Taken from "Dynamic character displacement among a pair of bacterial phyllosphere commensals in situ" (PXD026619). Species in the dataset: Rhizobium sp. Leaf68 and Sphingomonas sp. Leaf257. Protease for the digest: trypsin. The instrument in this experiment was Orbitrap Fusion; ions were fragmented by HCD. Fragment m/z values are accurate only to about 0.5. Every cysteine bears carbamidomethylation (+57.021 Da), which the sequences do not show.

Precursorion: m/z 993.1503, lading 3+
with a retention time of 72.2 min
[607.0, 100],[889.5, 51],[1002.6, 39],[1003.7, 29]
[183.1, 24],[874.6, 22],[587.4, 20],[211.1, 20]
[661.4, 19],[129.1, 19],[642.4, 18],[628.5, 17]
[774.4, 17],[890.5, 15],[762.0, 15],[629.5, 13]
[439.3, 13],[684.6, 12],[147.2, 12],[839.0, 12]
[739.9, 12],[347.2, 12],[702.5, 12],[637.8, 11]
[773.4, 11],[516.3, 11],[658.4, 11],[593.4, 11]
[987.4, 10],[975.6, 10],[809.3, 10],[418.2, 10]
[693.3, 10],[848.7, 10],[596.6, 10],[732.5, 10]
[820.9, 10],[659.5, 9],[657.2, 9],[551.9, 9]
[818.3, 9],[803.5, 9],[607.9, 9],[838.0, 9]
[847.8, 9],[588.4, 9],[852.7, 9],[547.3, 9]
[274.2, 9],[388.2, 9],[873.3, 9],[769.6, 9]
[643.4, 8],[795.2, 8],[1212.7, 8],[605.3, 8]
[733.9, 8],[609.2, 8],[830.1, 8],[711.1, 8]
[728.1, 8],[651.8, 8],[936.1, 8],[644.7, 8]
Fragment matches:
- 147.2: y1
- 347.2: y3
- 418.2: y4
- 547.3: y5
- 274.2: y5^2
- 661.4: y6
- 774.4: y7
- 889.5: y8
- 1002.6: y9
- 1212.7: y11
- 607.0: y11^2
- 642.4: y12^2
- 516.3: b5
- 587.4: b6
- 658.4: b7
- 773.4: b8
- 975.6: b10
- 596.6: b12^2
- 762.0: b15^2
- 129.1: y1-H2O
- 183.1: b2-NH3
- 702.5: b14-H2O^2
- 839.0: b17-H2O^2
- 874.6: b18-H2O^2 or b9
- 987.4: prec-H2O^3
- 588.4: b6 isotope
- 890.5: y8 isotope
- 1003.7: y9 isotope
ID: AKANMAADTTDTTETGDAPLIDLNEASIK - 99%
Mods: none
Elemental formula: C123H205N33O50S
Bond coverage: 17 of 28
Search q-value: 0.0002
Source protein: RNA polymerase sigma factor RpoD (rpoD, A0A147J5I8)
Protein positions: 2-30
Neutral mass: 2976.429 Da
Order not fixed by the main ion series: A1-M5, D11-T12, T13-T15, G16-D17, P19-L20, S27-I28